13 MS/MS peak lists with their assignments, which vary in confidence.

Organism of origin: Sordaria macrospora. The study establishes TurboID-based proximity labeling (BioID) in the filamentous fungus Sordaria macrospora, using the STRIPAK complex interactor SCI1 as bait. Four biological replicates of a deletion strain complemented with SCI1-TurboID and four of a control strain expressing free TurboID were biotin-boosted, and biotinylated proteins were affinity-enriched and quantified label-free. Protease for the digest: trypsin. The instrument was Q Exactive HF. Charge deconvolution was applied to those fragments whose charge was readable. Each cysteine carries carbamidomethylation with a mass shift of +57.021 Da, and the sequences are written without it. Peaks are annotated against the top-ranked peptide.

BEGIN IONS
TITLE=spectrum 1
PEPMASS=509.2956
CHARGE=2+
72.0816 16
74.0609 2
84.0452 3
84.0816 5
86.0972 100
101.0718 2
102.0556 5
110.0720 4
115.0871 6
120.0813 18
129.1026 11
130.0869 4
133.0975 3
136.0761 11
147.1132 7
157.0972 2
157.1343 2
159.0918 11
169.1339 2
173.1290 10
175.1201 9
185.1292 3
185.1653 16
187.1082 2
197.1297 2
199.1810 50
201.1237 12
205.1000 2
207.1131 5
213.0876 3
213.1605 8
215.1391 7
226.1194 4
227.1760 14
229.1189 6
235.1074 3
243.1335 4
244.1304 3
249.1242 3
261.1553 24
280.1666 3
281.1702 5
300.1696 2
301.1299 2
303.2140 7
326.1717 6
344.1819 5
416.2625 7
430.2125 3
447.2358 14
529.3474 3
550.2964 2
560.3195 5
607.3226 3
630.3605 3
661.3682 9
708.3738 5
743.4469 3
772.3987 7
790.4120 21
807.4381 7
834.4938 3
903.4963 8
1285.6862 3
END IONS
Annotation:
86.0972 L/I immonium
199.1810 a2
261.1553 y2
790.4120 y6
447.2358 y3
227.1760 b2
159.0918 W immonium
129.1026 y1-H2O
661.3682 y5
903.4963 y7
772.3987 y6-H2O
215.1391 internal TL
147.1132 y1
326.1717 internal LET-H2O
84.0816 K-NH3 immonium
344.1819 internal LET
560.3195 y4
102.0556 E immonium
243.1335 internal LE
130.0869 y1-NH3
84.0452 E-H2O immonium
244.1304 y2-NH3
430.2125 y3-NH3
74.0609 T immonium
301.1299 internal WN
300.1696 internal LW
197.1297 internal TL-H2O
Leading candidate: LLETLWNK with an M+1 precursor
Assignment confidence: 0.99

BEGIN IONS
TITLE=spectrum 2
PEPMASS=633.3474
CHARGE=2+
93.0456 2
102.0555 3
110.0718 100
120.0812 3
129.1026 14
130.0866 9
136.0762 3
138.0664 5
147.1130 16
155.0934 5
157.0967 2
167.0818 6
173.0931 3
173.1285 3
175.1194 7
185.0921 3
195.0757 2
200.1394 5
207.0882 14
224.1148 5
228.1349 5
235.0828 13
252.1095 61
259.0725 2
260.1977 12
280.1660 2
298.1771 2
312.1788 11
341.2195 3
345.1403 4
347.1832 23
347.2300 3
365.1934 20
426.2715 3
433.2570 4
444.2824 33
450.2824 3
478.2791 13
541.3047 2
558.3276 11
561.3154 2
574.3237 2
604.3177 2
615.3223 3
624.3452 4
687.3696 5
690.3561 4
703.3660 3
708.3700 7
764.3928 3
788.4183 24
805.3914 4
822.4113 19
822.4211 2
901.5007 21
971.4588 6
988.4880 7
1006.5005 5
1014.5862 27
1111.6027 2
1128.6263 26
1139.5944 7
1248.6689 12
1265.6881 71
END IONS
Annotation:
110.0718 H immonium
1265.6881 precursor
252.1095 b2
444.2824 y4
1014.5862 y9
1128.6263 y10
788.4183 y7
347.1832 b3-H2O
901.5007 y8
365.1934 b3
822.4113 b7
147.1130 y1
129.1026 y1-H2O
478.2791 b4
235.0828 b2-NH3
260.1977 y2
558.3276 y5
130.0866 y1-NH3
708.3700 b6
988.4880 b9-H2O
167.0818 internal PS-H2O
200.1394 internal NL-CO
228.1349 internal NL
687.3696 y6
224.1148 a2
1006.5005 b9
805.3914 b7-NH3
345.1403 internal TEN
690.3561 b6-H2O
624.3452 precursor-H2O++
426.2715 y4-H2O
450.2824 a4
185.0921 internal PS
341.2195 internal NLI
102.0555 E immonium
347.2300 y3
280.1660 internal PSL-H2O
541.3047 y5-NH3
157.0967 internal PS-CO
561.3154 b5-H2O
298.1771 internal PSL
1111.6027 y10-NH3
Leading candidate: HNLITENPSLK
Assignment confidence: 0.99

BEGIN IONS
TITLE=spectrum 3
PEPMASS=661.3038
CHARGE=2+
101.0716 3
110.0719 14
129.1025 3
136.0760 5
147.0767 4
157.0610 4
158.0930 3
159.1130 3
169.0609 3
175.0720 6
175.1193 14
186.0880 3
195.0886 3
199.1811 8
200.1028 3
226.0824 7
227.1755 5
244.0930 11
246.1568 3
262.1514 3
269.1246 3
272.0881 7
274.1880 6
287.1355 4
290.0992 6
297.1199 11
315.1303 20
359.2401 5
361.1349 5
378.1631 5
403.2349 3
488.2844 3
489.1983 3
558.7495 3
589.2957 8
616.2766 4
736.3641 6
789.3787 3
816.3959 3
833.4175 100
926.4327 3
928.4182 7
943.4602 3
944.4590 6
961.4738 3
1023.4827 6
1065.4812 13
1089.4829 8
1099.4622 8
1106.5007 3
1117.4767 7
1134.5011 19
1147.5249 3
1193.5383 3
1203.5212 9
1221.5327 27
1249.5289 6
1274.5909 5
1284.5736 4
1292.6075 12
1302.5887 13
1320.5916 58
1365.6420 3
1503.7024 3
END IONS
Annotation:
833.4175 y7
315.1303 internal S(fo)AQ
175.1193 y1
297.1199 internal S(fo)AQ-H2O
589.2957 y5
272.0881 b3-H2O
274.1880 y2
175.0720 b2
736.3641 y6
290.0992 b3
361.1349 b4
147.0767 a2
157.0610 b2-H2O
403.2349 y3
943.4602 y8-H2O
816.3959 y7-NH3
961.4738 y8
489.1983 b5
158.0930 y1-NH3
101.0716 Q immonium
Leading candidate: SSS(fo)AQPFGEEVR
Assignment confidence: 0.90

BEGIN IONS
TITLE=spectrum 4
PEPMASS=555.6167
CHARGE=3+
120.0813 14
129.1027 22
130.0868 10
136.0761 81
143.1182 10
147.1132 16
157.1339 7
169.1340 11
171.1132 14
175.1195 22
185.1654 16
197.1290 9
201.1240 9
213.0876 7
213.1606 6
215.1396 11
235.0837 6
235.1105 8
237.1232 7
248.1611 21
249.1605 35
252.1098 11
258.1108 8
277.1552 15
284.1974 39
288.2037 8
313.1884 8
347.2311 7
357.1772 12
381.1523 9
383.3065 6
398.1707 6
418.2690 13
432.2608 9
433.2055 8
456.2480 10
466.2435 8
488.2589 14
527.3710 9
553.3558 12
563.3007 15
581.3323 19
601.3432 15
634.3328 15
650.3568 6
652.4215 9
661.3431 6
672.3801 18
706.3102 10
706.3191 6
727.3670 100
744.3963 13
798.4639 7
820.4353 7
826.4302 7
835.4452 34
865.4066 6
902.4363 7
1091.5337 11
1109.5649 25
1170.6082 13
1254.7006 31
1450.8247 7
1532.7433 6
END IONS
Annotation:
727.3670 y6-NH3
136.0761 Y immonium
129.1027 y1-H2O
248.1611 y2
581.3323 y5
147.1132 y1
744.3963 y6
1170.6082 y10
418.2690 y4
357.1772 b3
215.1396 a2
130.0868 y1-NH3
381.1523 internal ENH
201.1240 y4-NH3++
902.4363 b8-H2O
347.2311 y3
1532.7433 y13-H2O
398.1707 internal YYA
706.3191 b6
Leading candidate: IENHPDITYYAVTK with an M+1 precursor
Assignment confidence: 0.99

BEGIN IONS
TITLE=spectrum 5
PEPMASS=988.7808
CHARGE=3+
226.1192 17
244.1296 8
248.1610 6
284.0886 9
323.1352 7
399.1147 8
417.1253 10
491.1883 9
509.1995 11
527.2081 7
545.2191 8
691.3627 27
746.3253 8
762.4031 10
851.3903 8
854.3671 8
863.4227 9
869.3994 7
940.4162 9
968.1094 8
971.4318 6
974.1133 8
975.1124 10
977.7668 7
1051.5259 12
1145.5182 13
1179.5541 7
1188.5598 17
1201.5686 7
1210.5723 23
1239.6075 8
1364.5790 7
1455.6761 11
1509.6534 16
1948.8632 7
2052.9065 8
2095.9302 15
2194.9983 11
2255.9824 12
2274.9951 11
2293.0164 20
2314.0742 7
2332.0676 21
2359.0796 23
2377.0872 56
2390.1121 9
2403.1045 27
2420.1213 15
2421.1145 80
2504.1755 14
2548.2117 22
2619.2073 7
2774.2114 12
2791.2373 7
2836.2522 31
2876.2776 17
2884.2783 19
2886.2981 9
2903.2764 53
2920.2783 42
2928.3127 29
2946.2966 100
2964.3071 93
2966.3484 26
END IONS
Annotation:
2403.1045 y23-NH3
691.3627 y7
1210.5723 y23++
2548.2117 y24
1509.6534 b13
2420.1213 y23
2095.9302 y20
2255.9824 b21-H2O
1051.5259 y11
2194.9983 y21
1455.6761 y15
762.4031 y8
417.1253 b4
284.0886 b3-H2O
854.3671 b15-H2O++
1239.6075 y13
399.1147 b4-H2O
746.3253 b13-H2O++
545.2191 b5
851.3903 b8-H2O
1948.8632 y19
1201.5686 y23-H2O++
527.2081 b5-H2O
869.3994 b8
248.1610 y2
Leading candidate: EGDDKPQVFENIVSESTSTTAPTSSATK with a calcium ion in place of two protons (+37.947 Da) (unlocalised)
Assignment confidence: 0.40

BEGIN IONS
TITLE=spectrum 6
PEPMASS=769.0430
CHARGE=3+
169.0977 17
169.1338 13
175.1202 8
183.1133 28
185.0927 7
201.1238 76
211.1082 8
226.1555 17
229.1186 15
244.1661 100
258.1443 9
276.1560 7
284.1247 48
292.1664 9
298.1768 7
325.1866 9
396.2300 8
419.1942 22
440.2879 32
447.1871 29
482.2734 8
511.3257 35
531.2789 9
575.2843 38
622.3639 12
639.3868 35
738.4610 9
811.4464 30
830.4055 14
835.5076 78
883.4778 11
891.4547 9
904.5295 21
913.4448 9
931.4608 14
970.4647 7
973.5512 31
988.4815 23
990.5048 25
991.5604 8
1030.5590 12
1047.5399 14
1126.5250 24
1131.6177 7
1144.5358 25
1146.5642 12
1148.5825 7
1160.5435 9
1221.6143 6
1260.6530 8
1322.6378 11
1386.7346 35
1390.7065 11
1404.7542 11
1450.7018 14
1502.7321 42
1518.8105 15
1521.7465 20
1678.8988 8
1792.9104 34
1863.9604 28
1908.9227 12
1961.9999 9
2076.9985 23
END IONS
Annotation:
244.1661 y2
835.5076 y8
201.1238 a2
284.1247 internal PAD
1502.7321 y15
575.2843 internal PADYK
511.3257 y5
639.3868 y6
440.2879 y4
447.1871 internal PADY
2076.9985 y20
904.5295 y9-H3PO4
226.1555 y2-H2O
169.0977 internal PA
229.1186 b2
1908.9227 y18
622.3639 y6-NH3
1146.5642 y11
1404.7542 y15-H3PO4
325.1866 internal PVQ
292.1664 internal YK
738.4610 y7
991.5604 y10-H3PO4
211.1082 b2-H2O
185.0927 internal PS
970.4647 b9-NH3
298.1768 a3
Leading candidate: EVPADYKPSATGSS(ph)PVQAPVPK
Assignment confidence: 0.90
Next best: EVPADYKPSATGS(ph)SPVQAPVPK (confidence 0.10)
The site of the modification is ambiguous.

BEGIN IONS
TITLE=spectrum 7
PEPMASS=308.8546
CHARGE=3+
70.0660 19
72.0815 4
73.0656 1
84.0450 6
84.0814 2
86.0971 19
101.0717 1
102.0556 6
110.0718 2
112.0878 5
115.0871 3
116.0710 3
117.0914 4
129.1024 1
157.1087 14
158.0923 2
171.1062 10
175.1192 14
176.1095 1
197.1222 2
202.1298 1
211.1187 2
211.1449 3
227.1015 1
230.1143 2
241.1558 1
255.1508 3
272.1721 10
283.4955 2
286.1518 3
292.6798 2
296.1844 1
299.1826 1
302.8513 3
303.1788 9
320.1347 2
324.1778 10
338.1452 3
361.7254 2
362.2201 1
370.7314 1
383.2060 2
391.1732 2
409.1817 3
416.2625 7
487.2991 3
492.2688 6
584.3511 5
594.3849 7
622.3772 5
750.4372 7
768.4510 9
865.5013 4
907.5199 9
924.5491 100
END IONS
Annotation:
924.5491 precursor
86.0971 L/I immonium
70.0660 P immonium
157.1087 a1
175.1192 y1
324.1778 b2-NH3
171.1062 b2++
303.1788 y2
416.2625 y3
594.3849 a5
750.4372 b6
492.2688 b4-NH3
84.0450 Q-NH3 immonium
622.3772 b5
584.3511 y5
112.0878 R-NH3 immonium
286.1518 y2-NH3
487.2991 y4
302.8513 precursor-H2O+++
255.1508 b4++
211.1187 b3-NH3++
158.0923 y1-NH3
292.6798 y5++
362.2201 y6-NH3++
101.0717 Q immonium
370.7314 y6++
Leading candidate: (fo)-RRPALQR
Assignment confidence: 0.85

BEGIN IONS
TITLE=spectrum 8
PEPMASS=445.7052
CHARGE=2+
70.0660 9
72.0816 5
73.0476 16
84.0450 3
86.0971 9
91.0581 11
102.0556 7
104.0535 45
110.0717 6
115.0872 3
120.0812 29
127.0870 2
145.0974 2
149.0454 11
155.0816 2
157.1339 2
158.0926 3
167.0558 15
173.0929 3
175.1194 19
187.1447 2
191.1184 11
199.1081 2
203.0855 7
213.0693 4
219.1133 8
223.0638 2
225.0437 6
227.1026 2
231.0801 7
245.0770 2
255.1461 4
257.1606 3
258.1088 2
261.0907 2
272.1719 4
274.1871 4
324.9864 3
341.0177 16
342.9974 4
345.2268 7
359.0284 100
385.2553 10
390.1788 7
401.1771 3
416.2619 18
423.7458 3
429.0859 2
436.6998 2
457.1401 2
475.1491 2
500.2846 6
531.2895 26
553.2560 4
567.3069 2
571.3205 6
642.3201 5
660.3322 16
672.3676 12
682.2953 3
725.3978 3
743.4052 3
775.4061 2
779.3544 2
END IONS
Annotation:
104.0535 M immonium
531.2895 y5
175.1194 y1
416.2619 y4
660.3322 y6
203.0855 a2
345.2268 y3
231.0801 b2
102.0556 E immonium
642.3201 y6-H2O
72.0816 V immonium
274.1871 y2
213.0693 b2-H2O
84.0450 E-H2O immonium
257.1606 y2-NH3
158.0926 y1-NH3
475.1491 b4
436.6998 precursor-H2O++
258.1088 internal DAA
457.1401 b4-H2O
Leading candidate: (fo)-AMEDAAVR
Assignment confidence: 0.85

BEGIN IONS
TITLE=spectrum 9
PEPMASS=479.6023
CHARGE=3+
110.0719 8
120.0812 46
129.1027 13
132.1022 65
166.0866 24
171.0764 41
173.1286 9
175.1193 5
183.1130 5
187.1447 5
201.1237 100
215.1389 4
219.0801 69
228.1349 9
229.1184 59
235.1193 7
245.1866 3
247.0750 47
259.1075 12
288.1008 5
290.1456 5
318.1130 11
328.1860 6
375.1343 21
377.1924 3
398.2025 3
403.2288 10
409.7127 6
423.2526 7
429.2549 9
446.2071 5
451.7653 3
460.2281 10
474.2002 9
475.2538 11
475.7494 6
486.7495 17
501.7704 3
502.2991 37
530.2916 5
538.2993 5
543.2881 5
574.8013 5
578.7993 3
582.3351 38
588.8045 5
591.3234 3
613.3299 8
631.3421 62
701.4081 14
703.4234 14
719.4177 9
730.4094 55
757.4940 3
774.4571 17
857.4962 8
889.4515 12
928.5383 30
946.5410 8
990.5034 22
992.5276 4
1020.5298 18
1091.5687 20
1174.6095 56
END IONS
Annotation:
219.0801 a2
132.1022 y1
1174.6095 b12-H2O
247.0750 b2
375.1343 b4
1091.5687 b11
1020.5298 b10
475.2538 b9++
318.1130 b3
474.2002 b5
228.1349 internal AGV
110.0719 H immonium
446.2071 a5
377.1924 internal PHAA
591.3234 internal PHAATL
245.1866 y2
Leading candidate: DMAGVLKPHAATLL
Assignment confidence: 0.99

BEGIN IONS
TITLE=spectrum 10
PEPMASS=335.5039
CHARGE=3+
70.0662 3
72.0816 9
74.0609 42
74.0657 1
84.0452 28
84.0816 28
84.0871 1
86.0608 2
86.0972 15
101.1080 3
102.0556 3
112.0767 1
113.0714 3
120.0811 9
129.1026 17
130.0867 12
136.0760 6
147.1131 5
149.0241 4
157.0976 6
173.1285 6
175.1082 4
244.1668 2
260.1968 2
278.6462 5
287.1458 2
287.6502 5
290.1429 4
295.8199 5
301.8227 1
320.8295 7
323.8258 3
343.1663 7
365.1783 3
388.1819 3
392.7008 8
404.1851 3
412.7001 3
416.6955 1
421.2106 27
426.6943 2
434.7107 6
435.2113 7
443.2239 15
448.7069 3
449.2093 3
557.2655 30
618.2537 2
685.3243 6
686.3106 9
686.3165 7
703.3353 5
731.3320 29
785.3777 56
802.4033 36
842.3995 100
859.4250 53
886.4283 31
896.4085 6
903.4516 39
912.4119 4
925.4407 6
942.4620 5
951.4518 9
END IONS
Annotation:
785.3777 y6-NH3
74.0609 y1++
903.4516 y7
802.4033 y6
886.4283 y7-NH3
84.0816 K-NH3 immonium
129.1026 y1-H2O
443.2239 y7-H2O++
86.0972 L/I immonium
130.0867 y1-NH3
686.3106 y5-NH3
72.0816 V immonium
392.7008 y6-H2O++
343.1663 y5-H2O++
685.3243 y5-H2O
136.0760 Y immonium
703.3353 y5
147.1131 y1
175.1082 a2
101.1080 K immonium
260.1968 y2
301.8227 y7+++
Leading candidate: TTVEYLIK with a calcium ion in place of two protons (+37.947 Da) (unlocalised)
Assignment confidence: 0.90

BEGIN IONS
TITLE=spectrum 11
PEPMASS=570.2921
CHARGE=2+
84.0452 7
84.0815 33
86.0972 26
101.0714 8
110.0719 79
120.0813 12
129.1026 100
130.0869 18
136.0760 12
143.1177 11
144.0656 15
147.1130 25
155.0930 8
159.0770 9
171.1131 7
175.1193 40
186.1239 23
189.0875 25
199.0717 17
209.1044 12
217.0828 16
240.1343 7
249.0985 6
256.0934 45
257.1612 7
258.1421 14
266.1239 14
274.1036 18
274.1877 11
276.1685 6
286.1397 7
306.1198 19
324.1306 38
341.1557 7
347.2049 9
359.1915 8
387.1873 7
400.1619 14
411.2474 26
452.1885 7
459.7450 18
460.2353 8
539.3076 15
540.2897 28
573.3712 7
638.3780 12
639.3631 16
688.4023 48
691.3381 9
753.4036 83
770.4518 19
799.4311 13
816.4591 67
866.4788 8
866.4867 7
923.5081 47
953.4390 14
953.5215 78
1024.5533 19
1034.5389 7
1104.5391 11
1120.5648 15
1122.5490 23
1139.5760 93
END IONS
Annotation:
1139.5760 precursor
753.4036 y6
110.0719 H immonium
923.5081 y8
256.0934 b3-H2O
175.1193 y1
411.2474 y3
86.0972 L/I immonium
189.0875 a2
1024.5533 y9
274.1036 b3
199.0717 b2-H2O
217.0828 b2
539.3076 y4
638.3780 y5
274.1877 y2
359.1915 a4
101.0714 Q immonium
387.1873 b4
866.4867 y7
257.1612 y2-NH3
286.1397 internal GLN(deam)
84.0452 Q-NH3 immonium
Leading candidate: DTGLN(deam)VQHVR
Assignment confidence: 0.65
Next best: DTGLNVQ(deam)HVR (confidence 0.30)
The site of the modification is ambiguous.

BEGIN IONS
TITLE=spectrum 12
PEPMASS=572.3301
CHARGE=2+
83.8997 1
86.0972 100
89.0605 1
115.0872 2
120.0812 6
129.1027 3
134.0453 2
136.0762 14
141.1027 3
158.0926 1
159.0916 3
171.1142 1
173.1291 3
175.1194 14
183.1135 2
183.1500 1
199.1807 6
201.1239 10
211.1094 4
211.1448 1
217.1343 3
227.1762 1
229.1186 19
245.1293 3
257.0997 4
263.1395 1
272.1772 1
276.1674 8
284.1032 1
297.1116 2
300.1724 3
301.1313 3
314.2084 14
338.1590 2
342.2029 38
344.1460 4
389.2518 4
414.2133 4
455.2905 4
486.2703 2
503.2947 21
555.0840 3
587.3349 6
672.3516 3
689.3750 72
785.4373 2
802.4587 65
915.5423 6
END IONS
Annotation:
86.0972 L/I immonium
689.3750 y5
802.4587 y6
342.2029 b3
503.2947 y4
229.1186 b2
175.1194 y1
314.2084 a3
201.1239 a2
276.1674 y2
199.1807 internal LI-CO
915.5423 y7
414.2133 internal IWN
389.2518 y3
211.1094 b2-H2O
455.2905 b4
159.0916 W immonium
672.3516 y5-NH3
300.1724 internal IW
301.1313 internal WN
486.2703 y4-NH3
785.4373 y6-NH3
272.1772 internal IW-CO
227.1762 internal LI
158.0926 y1-NH3
Leading candidate: (fo)-SLIIWNLTR
Assignment confidence: 0.85
Next best: S(fo)LIIWNLTR (confidence 0.05)
The site of the modification is ambiguous.

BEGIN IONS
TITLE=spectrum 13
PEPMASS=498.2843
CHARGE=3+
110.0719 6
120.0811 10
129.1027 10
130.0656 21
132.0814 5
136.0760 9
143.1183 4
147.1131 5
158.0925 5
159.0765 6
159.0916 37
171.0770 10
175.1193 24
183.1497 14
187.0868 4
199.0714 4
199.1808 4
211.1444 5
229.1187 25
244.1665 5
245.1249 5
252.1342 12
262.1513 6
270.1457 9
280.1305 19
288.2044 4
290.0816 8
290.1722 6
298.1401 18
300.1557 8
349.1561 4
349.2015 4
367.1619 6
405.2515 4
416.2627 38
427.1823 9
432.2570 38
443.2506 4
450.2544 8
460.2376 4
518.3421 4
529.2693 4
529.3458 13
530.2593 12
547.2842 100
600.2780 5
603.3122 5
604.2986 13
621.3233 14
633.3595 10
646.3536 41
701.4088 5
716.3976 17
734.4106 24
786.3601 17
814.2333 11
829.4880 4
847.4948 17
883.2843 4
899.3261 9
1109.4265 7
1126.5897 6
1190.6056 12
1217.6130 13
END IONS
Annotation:
547.2842 y5
646.3536 y6
432.2570 y4
229.1187 internal LD
175.1193 y1
734.4106 b6
716.3976 b6-H2O
847.4948 b7
530.2593 y5-NH3
633.3595 b5
136.0760 Y immonium
262.1513 y2
245.1249 y2-NH3
158.0925 y1-NH3
529.2693 y5-H2O
405.2515 b3
443.2506 internal ILDT
829.4880 b7-H2O
Leading candidate: KYILDTLVN(deam)GLSR
Assignment confidence: 0.99